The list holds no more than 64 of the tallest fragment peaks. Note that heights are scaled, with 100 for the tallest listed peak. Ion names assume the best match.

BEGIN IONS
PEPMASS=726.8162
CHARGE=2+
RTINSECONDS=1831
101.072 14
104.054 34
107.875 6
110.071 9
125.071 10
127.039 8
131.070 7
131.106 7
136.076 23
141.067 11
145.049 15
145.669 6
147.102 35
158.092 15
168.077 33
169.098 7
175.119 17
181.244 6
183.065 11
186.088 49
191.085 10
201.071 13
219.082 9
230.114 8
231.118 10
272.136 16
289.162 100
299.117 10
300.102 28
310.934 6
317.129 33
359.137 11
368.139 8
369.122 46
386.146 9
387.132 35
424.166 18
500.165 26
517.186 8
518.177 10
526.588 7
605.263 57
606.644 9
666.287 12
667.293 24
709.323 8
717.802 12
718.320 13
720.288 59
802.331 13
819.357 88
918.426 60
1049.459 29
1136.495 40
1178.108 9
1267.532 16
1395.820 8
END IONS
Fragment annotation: 101.072 a1+; 104.054 M immonium; 158.092 a2+; 168.077 b2-H2O+; 175.119 y1+; 186.088 b2+; 191.085 int MS-CO; 201.071 int MS-H2O; 219.082 int MS; 231.118 int MV; 272.136 y2-NH3+; 289.162 y2+; 299.117 b3-H2O+; 300.102 b3-NH3+; 317.129 b3+; 386.146 b4-H2O+; 387.132 b4-NH3+; 517.186 b5-H2O+; 518.177 b5-NH3+; 605.263 y5+; 717.802 parent-H2O++; 720.288 y6+; 802.331 y7-NH3+; 819.357 y7+; 918.426 y8+; 1136.495 y10+; 1267.532 y11+
Top hit: QGMSMVVDNSDNR
Match confidence: confident
Molecular formula: C55H93N19O23S2
Theoretical neutral mass: 1451.6133 Da
Precursor mass error: +3.1 ppm
Explained intensity: 67%
Backbone bonds with an ion: 8 of 12
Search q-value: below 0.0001
Protein: PAS domain-containing protein (CHLRE_08g362100v5, A0A2K3DGM5)
Observed mass: 1451.618 Da

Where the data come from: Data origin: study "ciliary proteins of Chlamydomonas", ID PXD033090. The sample analysed here came from Chlamydomonas reinhardtii. Cilia isolated by pH shock deciliation and sucrose gradient; RIPA lysis, acetone precipitation, reduction/alkylation, trypsin digestion in SDC; nano-LC C18 (EASY-nLC1200) on Q Exactive HF-X, DDA top 20 HCD; label-free quantification. Sample details: strain: 21gr (CC-1690, mt+); genotype: wild type; material: cilia. Enzyme: trypsin. Which fragmentation method? HCD.